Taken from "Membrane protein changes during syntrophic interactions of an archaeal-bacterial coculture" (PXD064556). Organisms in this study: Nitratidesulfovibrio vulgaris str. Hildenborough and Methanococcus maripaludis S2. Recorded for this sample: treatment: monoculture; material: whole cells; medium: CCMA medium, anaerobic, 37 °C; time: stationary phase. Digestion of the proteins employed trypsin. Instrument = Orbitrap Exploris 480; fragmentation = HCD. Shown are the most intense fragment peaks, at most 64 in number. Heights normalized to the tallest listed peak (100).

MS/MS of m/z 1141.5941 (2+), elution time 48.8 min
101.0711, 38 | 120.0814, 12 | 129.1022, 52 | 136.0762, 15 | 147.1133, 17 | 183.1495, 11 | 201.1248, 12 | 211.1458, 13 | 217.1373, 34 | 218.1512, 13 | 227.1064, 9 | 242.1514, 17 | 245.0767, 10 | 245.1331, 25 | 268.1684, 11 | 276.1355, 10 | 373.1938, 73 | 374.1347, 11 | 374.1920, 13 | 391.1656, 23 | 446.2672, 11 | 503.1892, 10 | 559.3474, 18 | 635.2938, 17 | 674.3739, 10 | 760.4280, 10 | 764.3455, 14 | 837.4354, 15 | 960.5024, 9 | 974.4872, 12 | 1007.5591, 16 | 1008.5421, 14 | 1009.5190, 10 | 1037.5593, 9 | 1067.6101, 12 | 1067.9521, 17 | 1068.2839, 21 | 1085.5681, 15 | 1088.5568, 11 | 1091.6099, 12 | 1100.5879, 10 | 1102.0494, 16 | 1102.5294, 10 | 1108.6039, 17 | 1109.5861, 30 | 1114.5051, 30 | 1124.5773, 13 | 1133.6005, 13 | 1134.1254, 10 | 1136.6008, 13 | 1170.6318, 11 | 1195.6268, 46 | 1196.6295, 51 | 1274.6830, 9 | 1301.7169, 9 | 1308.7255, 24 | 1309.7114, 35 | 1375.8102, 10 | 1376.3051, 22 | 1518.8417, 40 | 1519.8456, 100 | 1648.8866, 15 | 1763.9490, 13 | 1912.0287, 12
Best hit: MIQFDEPILSTGLYDLEVAK
How sure: 99%
Molecular formula: C104H164N22O33S
Bonds covered: 14 of 19
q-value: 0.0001
Order not shown by the fragments: M1-I2, F4-D5, P7-I8, G12-L13, E17-V18
Annotated peaks: y1 +K at 147.1133, y2 +A at 218.1512, y4 +EV at 446.2672, y5 +L at 559.3474, y6 +D at 674.3739, y7 +Y at 837.4354, y9 +GL at 1007.5591, y10 +T at 1108.6039, y11 +S at 1195.6268, y12 +L at 1308.7255, y14 +PI at 1518.8417, b2 +MI at 245.1331, b3 +Q at 373.1938, b5 +FD at 635.2938, b6 +E at 764.3455, b8 +PI at 974.4872, y1-H2O at 129.1022, y2-NH3 at 201.1248, a2 at 217.1373, int QFD at 391.1656, Imm-Q at 101.0711, Imm-F at 120.0814, Imm-Y at 136.0762, y11 13C at 1196.6295